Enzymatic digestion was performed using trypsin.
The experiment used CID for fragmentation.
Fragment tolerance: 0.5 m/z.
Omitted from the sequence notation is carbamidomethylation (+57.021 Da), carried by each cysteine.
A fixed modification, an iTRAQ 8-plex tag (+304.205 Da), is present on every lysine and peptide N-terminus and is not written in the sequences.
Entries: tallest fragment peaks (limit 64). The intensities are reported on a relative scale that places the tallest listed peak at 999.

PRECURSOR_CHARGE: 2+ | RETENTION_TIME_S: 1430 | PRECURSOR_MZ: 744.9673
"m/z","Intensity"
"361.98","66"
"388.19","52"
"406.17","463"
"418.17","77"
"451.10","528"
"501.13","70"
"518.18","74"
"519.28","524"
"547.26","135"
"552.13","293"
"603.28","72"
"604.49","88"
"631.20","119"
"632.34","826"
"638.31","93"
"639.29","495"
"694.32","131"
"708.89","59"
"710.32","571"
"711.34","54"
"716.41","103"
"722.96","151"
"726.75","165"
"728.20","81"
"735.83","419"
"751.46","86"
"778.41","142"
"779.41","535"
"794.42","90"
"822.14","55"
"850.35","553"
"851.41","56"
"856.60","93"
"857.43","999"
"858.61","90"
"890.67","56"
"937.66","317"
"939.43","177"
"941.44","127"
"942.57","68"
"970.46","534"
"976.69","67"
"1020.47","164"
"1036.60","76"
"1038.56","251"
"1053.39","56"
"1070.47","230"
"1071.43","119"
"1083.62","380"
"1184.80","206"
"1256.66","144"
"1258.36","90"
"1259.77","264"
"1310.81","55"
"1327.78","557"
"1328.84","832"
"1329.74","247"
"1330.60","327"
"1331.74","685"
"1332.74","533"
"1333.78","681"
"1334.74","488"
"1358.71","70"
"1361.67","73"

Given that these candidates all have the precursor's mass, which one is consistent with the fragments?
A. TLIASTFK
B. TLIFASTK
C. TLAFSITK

TLIFASTK, choice B. The b and y ions that match come to 8 for A, 14 for B and 8 for C.

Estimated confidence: 99%
Peaks accounted for: y5 (857.43); b3 (632.34); y4 (710.32); b5 (850.35); b4 (779.41); y6 (970.46); y1 (451.10); b2 (519.28); y3 (639.29); b1 (406.17); precursor-18^2 (735.83); y7 (1083.62); y2 (552.13); b7 (1038.56); b7-18 (1020.47); y5 iso1 (858.61); a3 (604.49); a4 (751.46); b2-18 (501.13); b5 iso1 (851.41); y4 iso1 (711.34)